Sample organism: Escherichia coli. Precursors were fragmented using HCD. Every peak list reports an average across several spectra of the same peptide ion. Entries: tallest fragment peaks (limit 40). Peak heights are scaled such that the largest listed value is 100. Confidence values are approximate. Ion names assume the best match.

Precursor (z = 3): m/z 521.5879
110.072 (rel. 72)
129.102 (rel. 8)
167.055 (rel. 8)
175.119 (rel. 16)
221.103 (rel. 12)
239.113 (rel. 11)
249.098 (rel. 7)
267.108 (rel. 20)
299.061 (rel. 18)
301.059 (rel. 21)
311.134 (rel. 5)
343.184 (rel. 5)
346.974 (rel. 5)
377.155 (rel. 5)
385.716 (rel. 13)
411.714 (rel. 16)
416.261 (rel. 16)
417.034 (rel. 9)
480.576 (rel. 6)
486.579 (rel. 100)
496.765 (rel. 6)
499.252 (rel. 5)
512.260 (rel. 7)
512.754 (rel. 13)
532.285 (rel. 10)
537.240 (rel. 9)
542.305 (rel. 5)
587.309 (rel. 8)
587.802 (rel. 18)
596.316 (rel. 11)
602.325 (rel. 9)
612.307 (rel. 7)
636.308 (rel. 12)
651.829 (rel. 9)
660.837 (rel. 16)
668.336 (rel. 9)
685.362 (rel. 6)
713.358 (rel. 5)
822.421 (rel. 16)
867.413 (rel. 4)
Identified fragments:
110.072,imm(H)
267.108,b2
175.119,y1
416.261,y4
636.308,b6
239.113,a2
537.240,b5
602.325,y6
249.098,b2-H2O
377.155,b3-H2O
Peptide: HEQAAVHM[+57.0215]ADGLAR
Probability correct: 0.70
Other possibilities: HEQAAVH[+57.0215]MADGLAR [0.25]
Localization is not certain.
Source protein: Acetolactate synthase isozyme 3 large subunit (ilvI, P00893)